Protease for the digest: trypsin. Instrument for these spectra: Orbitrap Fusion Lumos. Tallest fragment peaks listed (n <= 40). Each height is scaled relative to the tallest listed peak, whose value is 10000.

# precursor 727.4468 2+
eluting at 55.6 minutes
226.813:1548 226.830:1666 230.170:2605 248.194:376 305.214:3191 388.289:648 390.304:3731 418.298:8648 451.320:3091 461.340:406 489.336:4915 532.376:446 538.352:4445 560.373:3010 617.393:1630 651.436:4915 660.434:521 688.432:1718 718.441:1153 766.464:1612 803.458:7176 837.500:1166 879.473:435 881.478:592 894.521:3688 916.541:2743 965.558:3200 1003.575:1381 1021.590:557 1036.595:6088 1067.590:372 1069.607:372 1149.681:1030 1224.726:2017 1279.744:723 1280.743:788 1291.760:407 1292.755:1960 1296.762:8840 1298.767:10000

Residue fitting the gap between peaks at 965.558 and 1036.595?
Observed 71.037, residue mass 71.037, matched to alanine (A).

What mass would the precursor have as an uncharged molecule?
M = (m/z − 1.00728) × 2 = 1452.879 Da.

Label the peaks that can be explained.
y1 +K(+304.21) 451.320, y2 +S 538.352, y3 +I 651.436, y4 +D 766.464, y5 +A 837.500, y6 +G 894.521, y7 +A 965.558, y8 +A 1036.595, b1 +(+304.21)-I 418.298, b2 +A 489.336, b3 +A 560.373, b4 +G 617.393, b5 +A 688.432, b6 +D 803.458, b7 +I 916.541, b8 +S 1003.575, a1 390.304, a2 461.340, a3 532.376, a5 660.434, precursor-H2O^2+ 718.441, intact tag 305.214

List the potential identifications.
- (+304.21)-IAAGADISK(+304.21) (99%)